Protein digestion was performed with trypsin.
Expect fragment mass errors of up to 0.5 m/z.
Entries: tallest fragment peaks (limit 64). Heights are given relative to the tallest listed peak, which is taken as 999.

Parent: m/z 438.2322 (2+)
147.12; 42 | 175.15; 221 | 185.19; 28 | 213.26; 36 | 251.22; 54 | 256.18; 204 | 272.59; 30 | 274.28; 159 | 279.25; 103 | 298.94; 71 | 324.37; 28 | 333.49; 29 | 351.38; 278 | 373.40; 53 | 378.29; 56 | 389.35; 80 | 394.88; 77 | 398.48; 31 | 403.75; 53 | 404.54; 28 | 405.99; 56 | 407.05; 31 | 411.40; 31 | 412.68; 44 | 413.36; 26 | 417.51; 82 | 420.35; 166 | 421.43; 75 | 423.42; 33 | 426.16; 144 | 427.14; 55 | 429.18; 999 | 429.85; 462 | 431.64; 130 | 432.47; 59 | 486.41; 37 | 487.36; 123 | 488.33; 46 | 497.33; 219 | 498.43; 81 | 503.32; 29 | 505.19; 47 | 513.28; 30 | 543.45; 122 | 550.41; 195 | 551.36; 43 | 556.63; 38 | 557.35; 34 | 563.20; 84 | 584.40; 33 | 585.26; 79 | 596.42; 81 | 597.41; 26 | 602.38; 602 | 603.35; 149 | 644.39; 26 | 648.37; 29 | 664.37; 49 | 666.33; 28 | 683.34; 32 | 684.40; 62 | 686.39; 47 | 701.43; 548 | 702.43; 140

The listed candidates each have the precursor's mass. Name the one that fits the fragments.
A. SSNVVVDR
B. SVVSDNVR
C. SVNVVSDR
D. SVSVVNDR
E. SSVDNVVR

E, namely SSVDNVVR. Matched b and y ions per candidate: 7 for A, 8 for B, 3 for C, 8 for D and 10 for E.

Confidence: 99%
Peak annotations: [(147.12, "a2"), (175.15, "b2 or y1"), (256.18, "b3-H2O"), (274.28, "y2 or b3"), (351.38, "y6++"), (373.40, "y3"), (389.35, "b4"), (429.18, "precursor-H2O++"), (487.36, "y4"), (488.33, "y4 isotope"), (503.32, "b5"), (602.38, "y5"), (603.35, "y5 isotope"), (701.43, "y6"), (702.43, "y6 isotope")]